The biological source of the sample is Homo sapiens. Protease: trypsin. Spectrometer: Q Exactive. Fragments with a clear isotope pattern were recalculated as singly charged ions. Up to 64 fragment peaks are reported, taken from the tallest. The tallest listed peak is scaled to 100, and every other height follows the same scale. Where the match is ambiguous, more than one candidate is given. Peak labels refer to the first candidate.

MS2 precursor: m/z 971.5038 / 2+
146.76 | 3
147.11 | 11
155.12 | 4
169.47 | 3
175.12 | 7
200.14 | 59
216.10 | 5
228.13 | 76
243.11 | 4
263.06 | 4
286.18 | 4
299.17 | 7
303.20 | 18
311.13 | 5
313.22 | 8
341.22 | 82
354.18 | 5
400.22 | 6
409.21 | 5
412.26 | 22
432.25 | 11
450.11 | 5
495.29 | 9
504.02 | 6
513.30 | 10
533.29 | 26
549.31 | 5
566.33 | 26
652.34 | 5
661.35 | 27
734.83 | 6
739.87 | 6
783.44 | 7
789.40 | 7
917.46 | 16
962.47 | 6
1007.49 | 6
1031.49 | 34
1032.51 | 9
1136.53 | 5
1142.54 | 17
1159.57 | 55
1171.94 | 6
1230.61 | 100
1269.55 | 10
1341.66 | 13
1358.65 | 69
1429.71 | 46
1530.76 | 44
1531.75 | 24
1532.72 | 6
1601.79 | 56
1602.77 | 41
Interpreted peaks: 1230.61 is y11+; 341.22 is b3+; 228.13 is b2+; 1358.65 is y12+; 200.14 is a2+; 1601.79 is y15+; 1159.57 is y10+; 1429.71 is y13+; 1530.76 is y14+; 1031.49 is y9+; 661.35 is y6+; 533.29 is y5+; 566.33 is b6-H2O+; 412.26 is b4+; 303.20 is y3+; 1142.54 is y10-NH3+; 917.46 is y8+; 1341.66 is y12-NH3+; 432.25 is y4+; 147.11 is y1+; 513.30 is b5+; 495.29 is b5-H2O+; 313.22 is a3+; 783.44 is b8+; 789.40 is y7+; 243.11 is internal QN; 286.18 is y3-NH3+
Best candidate: NLIATAQAQNQQQTEGVK (confidence 0.99)
PTMs: none
Calculated mass: 1940.9916 Da
Precursor mass error: +0.8 ppm
Explained intensity: 81%
Bonds covered: 15 of 17
Source protein: STAGA complex 65 subunit gamma (SUPT7L, O94864)
Observed mass: 1940.993 Da